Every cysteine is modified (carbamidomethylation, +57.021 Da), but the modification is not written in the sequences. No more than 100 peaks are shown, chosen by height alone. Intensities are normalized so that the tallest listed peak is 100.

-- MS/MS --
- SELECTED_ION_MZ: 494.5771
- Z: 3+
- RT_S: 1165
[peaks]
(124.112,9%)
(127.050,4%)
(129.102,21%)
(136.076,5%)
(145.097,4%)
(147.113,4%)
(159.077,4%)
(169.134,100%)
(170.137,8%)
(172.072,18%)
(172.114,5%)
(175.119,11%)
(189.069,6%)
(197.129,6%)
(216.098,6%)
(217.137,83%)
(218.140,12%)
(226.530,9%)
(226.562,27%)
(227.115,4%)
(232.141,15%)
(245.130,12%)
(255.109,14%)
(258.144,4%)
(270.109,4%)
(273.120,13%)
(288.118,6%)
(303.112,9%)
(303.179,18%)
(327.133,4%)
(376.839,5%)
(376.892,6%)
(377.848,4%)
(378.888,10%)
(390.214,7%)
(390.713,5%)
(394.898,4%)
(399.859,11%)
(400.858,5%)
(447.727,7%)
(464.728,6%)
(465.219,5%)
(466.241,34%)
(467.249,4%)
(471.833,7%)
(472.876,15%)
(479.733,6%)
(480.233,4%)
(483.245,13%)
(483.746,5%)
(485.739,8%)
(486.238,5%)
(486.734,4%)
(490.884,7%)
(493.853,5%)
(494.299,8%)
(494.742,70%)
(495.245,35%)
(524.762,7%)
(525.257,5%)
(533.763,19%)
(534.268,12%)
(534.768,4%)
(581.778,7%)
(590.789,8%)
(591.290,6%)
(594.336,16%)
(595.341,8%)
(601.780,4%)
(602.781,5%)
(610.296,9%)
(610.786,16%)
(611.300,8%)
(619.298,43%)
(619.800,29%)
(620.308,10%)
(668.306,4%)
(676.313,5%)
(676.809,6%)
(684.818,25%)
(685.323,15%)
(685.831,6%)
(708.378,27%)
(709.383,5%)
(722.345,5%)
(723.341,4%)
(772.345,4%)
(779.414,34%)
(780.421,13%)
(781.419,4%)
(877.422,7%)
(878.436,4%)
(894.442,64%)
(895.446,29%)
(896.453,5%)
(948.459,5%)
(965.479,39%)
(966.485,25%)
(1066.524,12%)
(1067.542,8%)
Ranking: {"IMGNTADANKYAGR": 0.99}
Formula: C61H100N20O21S; Share of listed intensity explained: 63%; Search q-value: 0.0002; Protein match: Glycoside hydrolase family 92 protein (FOMPIDRAFT_62080, S8F5G2); Location: 507-520; Neutral mass: 1480.709 Da
Marked peaks:
imm. Y: 136.076
int(GN): 172.072
y(1)+: 175.119
int(MG): 189.069
int(NT): 216.098
a(2)+: 217.137
a(2)+ M+1: 218.140
y(2)+: 232.141
b(2)+: 245.130
int(GNT-H2O): 255.109
int(TAD-H2O): 270.109
int(GNT): 273.120
int(TAD): 288.118
int(MGN): 303.112
y(3)+: 303.179
y(7)++: 390.214
y(7)++ M+1: 390.713
y(8)++: 447.727
y(4)+: 466.241
y(4)+ M+1: 467.249
y(9)++: 483.245
y(9)++ M+1: 483.746
y(10)-H2O++: 524.762
y(10)-NH3++: 525.257
y(10)++: 533.763
y(10)++ M+1: 534.268
y(10)++ M+2: 534.768
y(11)-H2O++: 581.778
y(11)++: 590.789
y(11)++ M+1: 591.290
y(5)+: 594.336
y(5)+ M+1: 595.341
y(12)-H2O++: 610.296
y(12)-NH3++: 610.786
y(12)++: 619.298
y(12)++ M+1: 619.800
y(12)++ M+2: 620.308
y(13)-NH3++: 676.313
y(13)-NH3++ M+1: 676.809
y(13)++: 684.818
y(13)++ M+1: 685.323
y(13)++ M+2: 685.831
y(6)+: 708.378
y(6)+ M+1: 709.383
y(7)+: 779.414
y(7)+ M+1: 780.421
y(7)+ M+2: 781.419
y(8)-NH3+: 877.422
y(8)+: 894.442
y(8)+ M+1: 895.446
y(8)+ M+2: 896.453
y(9)-NH3+: 948.459
y(9)+: 965.479
y(9)+ M+1: 966.485
y(10)+: 1066.524

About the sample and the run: The sample material stems from Fomitopsis pinicola. The protein sample was treated with trypsin for digestion. The instrument in this experiment was Orbitrap Exploris 480.